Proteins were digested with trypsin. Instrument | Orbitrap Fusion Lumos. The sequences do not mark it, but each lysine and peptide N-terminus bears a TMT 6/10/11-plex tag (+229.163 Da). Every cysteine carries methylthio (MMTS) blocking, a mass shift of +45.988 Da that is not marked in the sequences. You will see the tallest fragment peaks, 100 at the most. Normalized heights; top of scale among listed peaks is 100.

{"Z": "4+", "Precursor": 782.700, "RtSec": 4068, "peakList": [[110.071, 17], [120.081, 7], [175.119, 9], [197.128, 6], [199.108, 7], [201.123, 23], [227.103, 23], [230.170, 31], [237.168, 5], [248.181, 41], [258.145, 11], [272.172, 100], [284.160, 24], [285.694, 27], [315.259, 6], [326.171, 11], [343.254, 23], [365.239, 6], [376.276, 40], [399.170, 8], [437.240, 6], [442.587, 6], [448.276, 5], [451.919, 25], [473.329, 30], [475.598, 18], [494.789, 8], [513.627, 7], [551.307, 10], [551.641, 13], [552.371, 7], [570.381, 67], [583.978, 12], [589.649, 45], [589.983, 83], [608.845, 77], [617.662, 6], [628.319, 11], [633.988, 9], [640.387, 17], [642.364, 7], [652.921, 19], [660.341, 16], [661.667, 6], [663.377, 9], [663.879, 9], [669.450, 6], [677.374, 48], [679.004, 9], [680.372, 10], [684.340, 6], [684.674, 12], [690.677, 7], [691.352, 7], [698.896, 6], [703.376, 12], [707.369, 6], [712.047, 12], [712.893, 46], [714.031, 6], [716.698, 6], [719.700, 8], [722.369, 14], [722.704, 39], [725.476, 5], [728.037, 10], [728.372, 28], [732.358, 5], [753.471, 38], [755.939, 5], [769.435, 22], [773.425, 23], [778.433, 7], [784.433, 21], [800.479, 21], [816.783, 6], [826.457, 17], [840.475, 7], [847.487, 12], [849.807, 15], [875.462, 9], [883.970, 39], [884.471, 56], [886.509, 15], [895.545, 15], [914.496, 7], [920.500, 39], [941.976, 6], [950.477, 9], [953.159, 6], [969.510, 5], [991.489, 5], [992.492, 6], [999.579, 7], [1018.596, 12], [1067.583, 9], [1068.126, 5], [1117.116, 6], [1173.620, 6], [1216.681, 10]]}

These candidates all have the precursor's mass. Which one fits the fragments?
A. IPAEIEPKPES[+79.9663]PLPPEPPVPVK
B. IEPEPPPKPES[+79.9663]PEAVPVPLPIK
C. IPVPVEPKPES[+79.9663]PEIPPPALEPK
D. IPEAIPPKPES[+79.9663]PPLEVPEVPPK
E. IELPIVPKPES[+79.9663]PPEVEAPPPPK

D; IPEAIPPKPES[+79.9663]PPLEVPEVPPK. Matches among the b and y ions: 5 for A, 3 for B, 5 for C, 14 for D and 7 for E.

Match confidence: 99%
Matched peaks: 230.17 is tag ion, 237.17 is y(2)++, 285.69 is y(3)++, 315.26 is a(1), 326.17 is int. EVP, 343.25 is b(1), 376.28 is y(1), 437.24 is int. PPLE, 448.28 is y(6)++, 473.33 is y(2), 552.37 is y(3)-H2O, 570.38 is y(3), 640.39 is b(4), 652.92 is b(8)++, 669.45 is y(4), 725.48 is a(5), 753.47 is b(5), 800.48 is b(11)-H3PO4++, 895.55 is y(6), 1018.60 is b(15)-H3PO4++, 1067.58 is b(15)++, 1068.13 is b(16)-H3PO4++, 1117.12 is b(16)++